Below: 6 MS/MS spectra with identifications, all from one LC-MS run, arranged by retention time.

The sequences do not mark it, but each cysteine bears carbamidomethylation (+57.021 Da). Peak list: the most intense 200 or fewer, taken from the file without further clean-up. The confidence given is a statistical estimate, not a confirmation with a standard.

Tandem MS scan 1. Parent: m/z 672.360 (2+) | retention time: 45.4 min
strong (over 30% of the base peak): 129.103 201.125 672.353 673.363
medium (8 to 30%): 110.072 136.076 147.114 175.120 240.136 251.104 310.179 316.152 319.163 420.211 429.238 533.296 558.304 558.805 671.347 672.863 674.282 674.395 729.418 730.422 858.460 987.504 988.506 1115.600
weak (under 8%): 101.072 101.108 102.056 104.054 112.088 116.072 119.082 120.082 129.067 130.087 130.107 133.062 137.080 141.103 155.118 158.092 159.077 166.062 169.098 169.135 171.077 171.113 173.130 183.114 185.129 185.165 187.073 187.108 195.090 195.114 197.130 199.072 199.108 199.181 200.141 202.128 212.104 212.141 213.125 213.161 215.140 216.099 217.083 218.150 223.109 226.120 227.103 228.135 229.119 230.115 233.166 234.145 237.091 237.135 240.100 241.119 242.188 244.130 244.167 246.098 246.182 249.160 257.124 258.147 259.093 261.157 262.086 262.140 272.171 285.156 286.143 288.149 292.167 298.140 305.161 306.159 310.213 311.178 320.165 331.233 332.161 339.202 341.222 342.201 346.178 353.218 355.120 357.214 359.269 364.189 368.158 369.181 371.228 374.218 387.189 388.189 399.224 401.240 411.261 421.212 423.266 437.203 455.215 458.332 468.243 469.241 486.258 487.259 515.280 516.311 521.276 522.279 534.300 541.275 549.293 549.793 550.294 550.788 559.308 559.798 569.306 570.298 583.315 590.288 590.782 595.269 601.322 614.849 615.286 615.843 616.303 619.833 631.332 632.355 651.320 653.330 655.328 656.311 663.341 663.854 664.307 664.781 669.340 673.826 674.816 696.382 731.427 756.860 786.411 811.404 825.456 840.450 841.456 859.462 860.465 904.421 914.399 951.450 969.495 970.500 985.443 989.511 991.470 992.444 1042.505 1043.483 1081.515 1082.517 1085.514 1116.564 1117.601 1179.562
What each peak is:
147.114,y1 +K
262.140,y2 +D
319.163,y3 +G
420.211,y4 +T
533.296,y5 +L
729.418,y7 +PV
858.460,y8 +E
987.504,y9 +E
1115.600,y10 +K
558.304,y10²⁺
614.849,y11²⁺ +I
229.119,b2 +DI
357.214,b3 +K
486.258,b4 +E
129.103,y1-H2O
130.087,y1-NH3
244.130,y2-H2O
515.280,y5-H2O
840.450,y8-H2O
969.495,y9-H2O
549.293,y10-H2O²⁺
549.793,y10-NH3²⁺
339.202,b3-H2O
468.243,b4-H2O
201.125,a2
310.213,int(PVL)
353.218,int(IKE-H2O)
369.181,int(KEE-H2O)
371.228,int(IKE)
387.189,int(KEE)
411.261,int(PVLT)
455.215,int(EEPV)
583.315,int(PVLTGD)
101.108,imm K
102.056,imm E
130.107,y1-H2O isotope
202.128,a2 isotope
320.165,y3 isotope
388.189,int(KEE) isotope
421.212,y4 isotope
469.241,b4-H2O isotope
487.259,b4 isotope
534.300,y5 isotope
550.294,y10-NH3²⁺ isotope
558.805,y10²⁺ isotope
559.308,y10²⁺ 2nd isotope
730.422,y7 isotope
731.427,y7 2nd isotope
841.456,y8-H2O isotope
859.462,y8 isotope
860.465,y8 2nd isotope
970.500,y9-H2O isotope
988.506,y9 isotope
989.511,y9 2nd isotope
Putative IDs:
#1 DIKEEPVLTGDK, probability 99%

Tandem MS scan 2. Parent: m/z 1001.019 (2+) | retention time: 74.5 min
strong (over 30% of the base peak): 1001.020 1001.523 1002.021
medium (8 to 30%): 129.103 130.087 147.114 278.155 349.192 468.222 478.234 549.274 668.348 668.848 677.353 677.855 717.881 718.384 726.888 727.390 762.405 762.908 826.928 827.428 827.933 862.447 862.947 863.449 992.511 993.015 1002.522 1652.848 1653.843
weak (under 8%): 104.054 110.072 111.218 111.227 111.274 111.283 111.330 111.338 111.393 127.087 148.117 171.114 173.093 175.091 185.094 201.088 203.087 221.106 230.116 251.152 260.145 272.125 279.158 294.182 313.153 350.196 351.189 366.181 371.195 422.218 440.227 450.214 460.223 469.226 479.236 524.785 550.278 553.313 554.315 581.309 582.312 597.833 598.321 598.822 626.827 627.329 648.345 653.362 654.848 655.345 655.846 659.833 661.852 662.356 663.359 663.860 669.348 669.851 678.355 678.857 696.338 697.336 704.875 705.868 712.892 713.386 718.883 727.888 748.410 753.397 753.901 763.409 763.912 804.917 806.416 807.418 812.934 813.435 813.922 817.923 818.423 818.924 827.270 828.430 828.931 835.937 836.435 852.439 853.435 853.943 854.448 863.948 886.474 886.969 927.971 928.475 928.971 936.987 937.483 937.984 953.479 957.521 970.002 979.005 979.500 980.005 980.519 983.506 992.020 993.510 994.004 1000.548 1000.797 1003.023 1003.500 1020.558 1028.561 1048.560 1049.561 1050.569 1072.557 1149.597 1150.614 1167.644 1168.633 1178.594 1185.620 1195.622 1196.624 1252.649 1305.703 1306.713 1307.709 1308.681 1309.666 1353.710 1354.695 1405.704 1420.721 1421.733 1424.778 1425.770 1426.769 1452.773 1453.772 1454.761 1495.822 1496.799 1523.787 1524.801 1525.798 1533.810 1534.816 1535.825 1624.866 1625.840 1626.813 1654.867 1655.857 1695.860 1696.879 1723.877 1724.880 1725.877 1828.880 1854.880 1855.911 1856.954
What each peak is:
147.114,y1 +K
278.155,y2 +M
349.192,y3 +A
478.234,y4 +E
549.274,y5 +A
648.345,y6 +V
806.416,y8 +GT
953.479,y9 +F
1149.597,y11 +PV
1305.703,y12 +R
653.362,y12²⁺
1420.721,y13 +D
1533.810,y14 +L
835.937,y15²⁺ +H
886.474,y16²⁺ +T
936.987,y17²⁺ +T
230.116,b3 +AGT
468.222,b5 +TH
581.309,b6 +L
696.338,b7 +D
852.439,b8 +R
1048.560,b10 +PV
524.785,b10²⁺
1195.622,b11 +F
598.321,b11²⁺
1252.649,b12 +G
626.827,b12²⁺
1353.710,b13 +T
677.353,b13²⁺
1452.773,b14 +V
726.888,b14²⁺
1523.787,b15 +A
762.405,b15²⁺
1652.848,b16 +E
826.928,b16²⁺
1723.877,b17 +A
862.447,b17²⁺
927.971,b18²⁺ +M
129.103,y1-H2O
130.087,y1-NH3
260.145,y2-H2O
460.223,y4-H2O
827.428,y15-NH3²⁺
928.475,y17-NH3²⁺
313.153,b4-H2O
450.214,b5-H2O
1178.594,b11-NH3
668.348,b13-H2O²⁺
717.881,b14-H2O²⁺
718.384,b14-NH3²⁺
753.397,b15-H2O²⁺
753.901,b15-NH3²⁺
817.923,b16-H2O²⁺
440.227,a5
553.313,a6
1020.558,a10
1424.778,a14
992.020,p-H2O²⁺
1001.020,p²⁺
171.114,int(VA)
173.093,int(AE-CO)
175.091,int(AM-CO)
201.088,int(AE)
203.087,int(AM)
251.152,int(HL)
272.125,int(AEA)
366.181,int(HLD)
371.195,int(VAEA)
104.054,imm M
110.072,imm H
148.117,y1 isotope
279.158,y2 isotope
350.196,y3 isotope
469.226,b5 isotope
479.236,y4 isotope
550.278,y5 isotope
554.315,a6 isotope
582.312,b6 isotope
598.822,b11²⁺ isotope
627.329,b12²⁺ isotope
668.848,b13-H2O²⁺ isotope
669.348,b13-H2O²⁺ 2nd isotope
669.851,b13-H2O²⁺ 3rd isotope
677.855,b13²⁺ isotope
678.355,b13²⁺ 2nd isotope
678.857,b13²⁺ 3rd isotope
697.336,b7 isotope
718.883,b14-NH3²⁺ isotope
727.390,b14²⁺ isotope
727.888,b14²⁺ 2nd isotope
762.908,b15²⁺ isotope
763.409,b15²⁺ 2nd isotope
763.912,b15²⁺ 3rd isotope
807.418,y8 isotope
818.423,b16-H2O²⁺ isotope
818.924,b16-H2O²⁺ 2nd isotope
827.933,y15-NH3²⁺ isotope
828.430,y15-NH3²⁺ 2nd isotope
828.931,y15-NH3²⁺ 3rd isotope
836.435,y15²⁺ isotope
853.435,b8 isotope
862.947,b17²⁺ isotope
863.449,b17²⁺ 2nd isotope
863.948,b17²⁺ 3rd isotope
886.969,y16²⁺ isotope
928.971,y17-NH3²⁺ isotope
937.483,y17²⁺ isotope
937.984,y17²⁺ 2nd isotope
1001.523,p²⁺ isotope
1002.021,p²⁺ 2nd isotope
1002.522,p²⁺ 3rd isotope
1049.561,b10 isotope
1050.569,b10 2nd isotope
1196.624,b11 isotope
1306.713,y12 isotope
1307.709,y12 2nd isotope
1421.733,y13 isotope
1425.770,a14 isotope
1426.769,a14 2nd isotope
1453.772,b14 isotope
1524.801,b15 isotope
1525.798,b15 2nd isotope
1534.816,y14 isotope
1535.825,y14 2nd isotope
1653.843,b16 isotope
1724.880,b17 isotope
1725.877,b17 2nd isotope
Putative IDs:
#1 AGTTHLDRPVFGTVAEAMK, probability 99%

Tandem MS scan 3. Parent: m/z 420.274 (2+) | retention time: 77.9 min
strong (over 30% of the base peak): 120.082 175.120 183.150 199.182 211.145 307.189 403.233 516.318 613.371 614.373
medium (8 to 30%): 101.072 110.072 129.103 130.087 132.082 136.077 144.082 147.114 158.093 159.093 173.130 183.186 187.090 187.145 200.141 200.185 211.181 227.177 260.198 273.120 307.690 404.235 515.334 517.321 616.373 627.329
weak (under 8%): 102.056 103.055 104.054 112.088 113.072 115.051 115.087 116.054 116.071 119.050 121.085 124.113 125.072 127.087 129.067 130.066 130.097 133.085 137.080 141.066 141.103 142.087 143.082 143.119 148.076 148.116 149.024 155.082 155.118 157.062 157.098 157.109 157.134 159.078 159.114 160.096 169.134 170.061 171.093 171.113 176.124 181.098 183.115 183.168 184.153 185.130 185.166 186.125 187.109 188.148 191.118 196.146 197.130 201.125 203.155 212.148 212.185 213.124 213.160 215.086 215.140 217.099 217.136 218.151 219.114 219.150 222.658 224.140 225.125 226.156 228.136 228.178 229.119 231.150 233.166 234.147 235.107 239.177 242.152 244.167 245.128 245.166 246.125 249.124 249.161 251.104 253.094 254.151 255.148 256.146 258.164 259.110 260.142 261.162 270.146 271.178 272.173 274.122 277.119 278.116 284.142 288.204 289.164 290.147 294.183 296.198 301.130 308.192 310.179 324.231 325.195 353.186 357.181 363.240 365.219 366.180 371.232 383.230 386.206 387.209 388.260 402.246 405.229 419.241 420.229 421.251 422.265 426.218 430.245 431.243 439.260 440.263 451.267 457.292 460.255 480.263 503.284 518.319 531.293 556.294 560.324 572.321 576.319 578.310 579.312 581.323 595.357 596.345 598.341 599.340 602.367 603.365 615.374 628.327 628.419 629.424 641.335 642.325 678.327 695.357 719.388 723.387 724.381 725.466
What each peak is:
175.120,y1 +R
290.147,y2 +D
403.233,y3 +I
516.318,y4 +I
613.371,y5 +P
307.189,y5²⁺
227.177,b2 +LL
324.231,b3 +P
157.109,y1-H2O
158.093,y1-NH3
273.120,y2-NH3
386.206,y3-NH3
595.357,y5-H2O
596.345,y5-NH3
199.182,a2
439.260,int(PIID)
112.088,imm R-NH3
176.124,y1 isotope
200.185,a2 isotope
228.178,b2 isotope
274.122,y2-NH3 isotope
307.690,y5²⁺ isotope
308.192,y5²⁺ 2nd isotope
387.209,y3-NH3 isotope
404.235,y3 isotope
440.263,int(PIID) isotope
517.321,y4 isotope
518.319,y4 2nd isotope
614.373,y5 isotope
615.374,y5 2nd isotope
Putative IDs:
#1 LLPIIDR, probability 90%

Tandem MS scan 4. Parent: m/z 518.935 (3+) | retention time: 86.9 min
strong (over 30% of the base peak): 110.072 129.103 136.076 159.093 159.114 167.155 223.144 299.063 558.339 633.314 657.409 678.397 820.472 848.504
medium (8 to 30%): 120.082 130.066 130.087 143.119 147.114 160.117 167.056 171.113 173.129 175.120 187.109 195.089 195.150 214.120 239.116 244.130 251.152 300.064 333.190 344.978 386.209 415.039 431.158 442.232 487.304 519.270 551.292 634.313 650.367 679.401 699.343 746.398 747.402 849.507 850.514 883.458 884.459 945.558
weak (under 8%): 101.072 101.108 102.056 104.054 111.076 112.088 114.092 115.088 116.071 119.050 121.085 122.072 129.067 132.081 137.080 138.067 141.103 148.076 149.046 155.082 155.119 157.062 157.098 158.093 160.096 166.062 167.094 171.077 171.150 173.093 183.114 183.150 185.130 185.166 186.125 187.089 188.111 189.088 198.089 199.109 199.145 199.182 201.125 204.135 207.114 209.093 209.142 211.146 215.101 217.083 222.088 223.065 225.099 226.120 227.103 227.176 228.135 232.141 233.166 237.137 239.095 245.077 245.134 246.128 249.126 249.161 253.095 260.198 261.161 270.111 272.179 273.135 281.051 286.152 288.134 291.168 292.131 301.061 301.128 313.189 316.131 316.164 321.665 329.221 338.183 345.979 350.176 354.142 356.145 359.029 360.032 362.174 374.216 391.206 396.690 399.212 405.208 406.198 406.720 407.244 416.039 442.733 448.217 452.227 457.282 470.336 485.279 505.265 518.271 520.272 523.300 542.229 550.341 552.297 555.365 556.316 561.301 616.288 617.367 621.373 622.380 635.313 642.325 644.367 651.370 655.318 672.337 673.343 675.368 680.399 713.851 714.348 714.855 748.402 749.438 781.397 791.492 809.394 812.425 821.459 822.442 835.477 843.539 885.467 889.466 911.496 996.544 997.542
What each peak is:
175.120,y1 +R
232.141,y2 +G
333.190,y3 +T
633.314,y5 +NW
746.398,y6 +I
883.458,y7 +H
442.232,y7²⁺
996.544,y8 +I
713.851,y11²⁺ +DEW
244.130,b2 +KD
187.089,b3²⁺ +E
672.337,b5 +WI
809.394,b6 +H
158.093,y1-NH3
316.164,y3-NH3
616.288,y5-NH3
226.120,b2-H2O
227.103,b2-NH3
356.145,b3-NH3
542.229,b4-NH3
655.318,b5-NH3
396.690,b6-NH3²⁺
101.108,a1
431.158,int(DEW)
102.056,imm E
110.072,imm H
112.088,imm R-NH3
159.093,imm W
111.076,imm H isotope
160.096,imm W isotope
245.134,b2 isotope
442.733,y7²⁺ isotope
634.313,y5 isotope
635.313,y5 2nd isotope
673.343,b5 isotope
714.348,y11²⁺ isotope
714.855,y11²⁺ 2nd isotope
747.402,y6 isotope
748.402,y6 2nd isotope
884.459,y7 isotope
885.467,y7 2nd isotope
997.542,y8 isotope
Putative IDs:
#1 KDEWIHINWTGR, probability 99%

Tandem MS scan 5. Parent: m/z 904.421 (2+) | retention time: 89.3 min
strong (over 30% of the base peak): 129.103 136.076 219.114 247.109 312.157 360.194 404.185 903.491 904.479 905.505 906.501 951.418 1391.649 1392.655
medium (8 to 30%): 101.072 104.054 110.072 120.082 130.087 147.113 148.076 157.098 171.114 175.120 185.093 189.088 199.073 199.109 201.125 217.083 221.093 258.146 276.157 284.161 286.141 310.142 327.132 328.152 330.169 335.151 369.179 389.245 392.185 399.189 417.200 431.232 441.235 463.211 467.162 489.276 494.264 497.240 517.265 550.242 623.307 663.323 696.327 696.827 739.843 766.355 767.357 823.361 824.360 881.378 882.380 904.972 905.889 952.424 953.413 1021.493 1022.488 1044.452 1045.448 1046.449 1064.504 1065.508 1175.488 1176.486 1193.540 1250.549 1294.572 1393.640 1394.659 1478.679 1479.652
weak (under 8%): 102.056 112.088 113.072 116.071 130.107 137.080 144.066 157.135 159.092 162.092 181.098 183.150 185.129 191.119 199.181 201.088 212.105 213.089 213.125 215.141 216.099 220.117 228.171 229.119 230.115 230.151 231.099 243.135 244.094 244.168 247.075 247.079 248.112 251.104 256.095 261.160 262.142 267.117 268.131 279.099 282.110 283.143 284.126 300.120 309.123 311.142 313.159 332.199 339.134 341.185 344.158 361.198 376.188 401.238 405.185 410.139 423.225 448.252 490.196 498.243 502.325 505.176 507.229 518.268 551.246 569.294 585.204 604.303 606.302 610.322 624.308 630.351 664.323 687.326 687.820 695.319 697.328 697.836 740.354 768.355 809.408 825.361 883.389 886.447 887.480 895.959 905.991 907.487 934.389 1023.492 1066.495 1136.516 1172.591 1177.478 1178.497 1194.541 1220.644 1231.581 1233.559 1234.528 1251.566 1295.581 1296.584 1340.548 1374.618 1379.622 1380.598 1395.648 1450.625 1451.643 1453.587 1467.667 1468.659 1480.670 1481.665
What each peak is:
175.120,y1 +R
335.151,y2 +C
463.211,y3 +Q
550.242,y4 +S
663.323,y5 +I
823.361,y6 +C
951.418,y7 +Q
1064.504,y8 +L
1193.540,y9 +E
1391.649,y11 +PT
696.327,y11²⁺
1478.679,y12 +S
739.843,y12²⁺
217.083,b2 +DT
330.169,b3 +L
417.200,b4 +S
934.389,y7-NH3
1374.618,y11-NH3
687.326,y11-H2O²⁺
199.073,b2-H2O
312.157,b3-H2O
399.189,b4-H2O
189.088,a2
268.131,int(SPT-H2O)
286.141,int(SPT)
310.142,int(PTE-H2O)
328.152,int(PTE)
441.235,int(PTEL)
569.294,int(PTELQ)
101.072,imm Q
102.056,imm E
112.088,imm R-NH3
313.159,b3-H2O isotope
551.246,y4 isotope
664.323,y5 isotope
696.827,y11²⁺ isotope
697.328,y11²⁺ 2nd isotope
697.836,y11²⁺ 3rd isotope
824.360,y6 isotope
825.361,y6 2nd isotope
952.424,y7 isotope
1065.508,y8 isotope
1194.541,y9 isotope
1392.655,y11 isotope
Putative IDs:
#1 DTLSPTELQCISQCR, probability 99%

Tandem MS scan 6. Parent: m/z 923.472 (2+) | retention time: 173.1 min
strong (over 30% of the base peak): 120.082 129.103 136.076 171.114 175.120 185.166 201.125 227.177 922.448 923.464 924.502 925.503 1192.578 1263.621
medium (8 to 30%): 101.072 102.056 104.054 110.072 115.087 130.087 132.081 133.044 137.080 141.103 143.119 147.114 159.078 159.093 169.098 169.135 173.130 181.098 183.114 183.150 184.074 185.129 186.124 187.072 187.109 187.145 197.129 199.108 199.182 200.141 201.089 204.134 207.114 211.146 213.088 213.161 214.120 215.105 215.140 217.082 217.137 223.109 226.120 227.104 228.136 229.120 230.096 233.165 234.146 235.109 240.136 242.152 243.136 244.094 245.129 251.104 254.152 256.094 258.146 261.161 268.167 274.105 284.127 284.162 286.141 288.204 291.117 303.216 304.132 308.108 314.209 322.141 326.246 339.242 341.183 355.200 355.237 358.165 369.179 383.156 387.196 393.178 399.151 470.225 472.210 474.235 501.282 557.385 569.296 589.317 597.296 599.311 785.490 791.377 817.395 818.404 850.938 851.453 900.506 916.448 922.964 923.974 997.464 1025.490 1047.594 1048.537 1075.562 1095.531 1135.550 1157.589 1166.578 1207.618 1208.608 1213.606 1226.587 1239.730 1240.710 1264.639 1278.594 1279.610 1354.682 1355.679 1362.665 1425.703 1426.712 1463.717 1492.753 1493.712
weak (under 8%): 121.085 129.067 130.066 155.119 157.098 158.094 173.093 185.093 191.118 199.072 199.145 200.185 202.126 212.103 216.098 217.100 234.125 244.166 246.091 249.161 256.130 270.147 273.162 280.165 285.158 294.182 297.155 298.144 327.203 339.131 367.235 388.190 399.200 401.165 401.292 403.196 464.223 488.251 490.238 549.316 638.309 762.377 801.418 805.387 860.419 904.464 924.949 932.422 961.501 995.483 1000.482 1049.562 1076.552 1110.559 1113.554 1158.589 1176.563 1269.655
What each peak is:
175.120,y1 +R
288.204,y2 +L
401.292,y3 +I
557.385,y5 +GV
785.490,y7 +ID
900.506,y8 +D
1047.594,y9 +F
1207.618,y10 +C
1354.682,y11 +F
171.114,b2 +VA
258.146,b3 +S
158.094,y1-NH3
240.136,b3-H2O
403.196,b4-H2O
474.235,b5-H2O
143.119,a2
923.464,p²⁺
286.141,int(IDG)
304.132,int(ASY-H2O)
322.141,int(ASY)
326.246,int(VIL)
393.178,int(ASYA)
120.082,imm F
133.044,imm C(cam)
136.076,imm Y
121.085,imm F isotope
137.080,imm Y isotope
923.974,p²⁺ isotope
1355.679,y11 isotope
Putative IDs:
#1 VASYAFCFDIDGVILR, probability 99%

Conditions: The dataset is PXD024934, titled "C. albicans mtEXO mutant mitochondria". Species: Candida albicans. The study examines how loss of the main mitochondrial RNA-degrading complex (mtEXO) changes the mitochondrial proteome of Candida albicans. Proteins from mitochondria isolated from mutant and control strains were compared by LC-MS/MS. The digestion used trypsin. Mass spectrometer: LTQ Orbitrap Elite. Fragmentation method: HCD.